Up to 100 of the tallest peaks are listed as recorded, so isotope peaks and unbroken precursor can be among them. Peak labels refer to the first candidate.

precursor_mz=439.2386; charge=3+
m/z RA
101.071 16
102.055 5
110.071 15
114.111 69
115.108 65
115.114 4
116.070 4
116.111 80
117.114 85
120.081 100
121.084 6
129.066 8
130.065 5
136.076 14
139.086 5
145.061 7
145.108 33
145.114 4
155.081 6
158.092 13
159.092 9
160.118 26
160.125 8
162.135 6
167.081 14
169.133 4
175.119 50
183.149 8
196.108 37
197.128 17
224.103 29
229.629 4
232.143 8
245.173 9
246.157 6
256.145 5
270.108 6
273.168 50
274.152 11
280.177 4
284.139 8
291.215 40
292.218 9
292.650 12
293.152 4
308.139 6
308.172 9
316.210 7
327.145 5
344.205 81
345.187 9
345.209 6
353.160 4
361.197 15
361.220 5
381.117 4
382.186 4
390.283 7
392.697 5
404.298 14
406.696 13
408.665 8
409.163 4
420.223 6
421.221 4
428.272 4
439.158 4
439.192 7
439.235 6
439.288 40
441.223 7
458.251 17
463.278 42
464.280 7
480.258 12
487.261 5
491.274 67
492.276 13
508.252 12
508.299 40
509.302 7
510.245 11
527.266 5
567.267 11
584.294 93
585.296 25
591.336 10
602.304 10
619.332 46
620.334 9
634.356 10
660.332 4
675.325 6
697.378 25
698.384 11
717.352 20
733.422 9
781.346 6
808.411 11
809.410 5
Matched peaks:
y1+	175.119
y2+	361.197
y3+	458.251
y3++	229.629
y5+	584.294
y5++	292.650
y6+	697.378
b1+	273.168
b2+	344.205
b3+	491.274
b4+	619.332
y1-NH3+	158.092
y3-NH3+	441.223
y4-NH3+	510.245
y5-NH3+	567.267
y5-NH3++	284.139
y7-NH3+	808.411
b4-NH3+	602.304
a1+	245.173
a2+	316.210
a3+	463.278
a4+	591.336
internal-S[Dehydrated]P-CO	139.086
internal-S[Dehydrated]P	167.081
internal-GS[Dehydrated]P	224.103
internal-S[Dehydrated]PW	353.160
imm. Q	101.071
imm. F	120.081
imm. W	159.092
whole tag	145.108
reporter	114.111
reporter	115.108
reporter	115.114
reporter	116.111
reporter	117.114
imm. F isotope	121.084
y5++ isotope	293.152
b2+ isotope	345.209
a3+ isotope	464.280
b3+ isotope	492.276
y5+ isotope	585.296
b4+ isotope	620.334
y6+ isotope	698.384
y7-NH3+ isotope	809.410
Leading candidate: [iTRAQ4plex]-QAFQIGS[Dehydrated]PWR (confidence 0.90)
Modifications: an iTRAQ 4-plex tag on the N-terminus and dehydration on S7
Molecular formula: C59[13C]3H90N17[15N]O14
Matched intensity: 68%
Cleavages seen: 8 of 9
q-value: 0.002
Observed mass: 1314.694 Da

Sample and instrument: The sample originates from Mus musculus. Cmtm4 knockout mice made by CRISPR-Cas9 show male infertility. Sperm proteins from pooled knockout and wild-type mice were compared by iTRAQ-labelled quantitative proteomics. The protease here was trypsin. Tandem mass spectra were obtained on Q Exactive.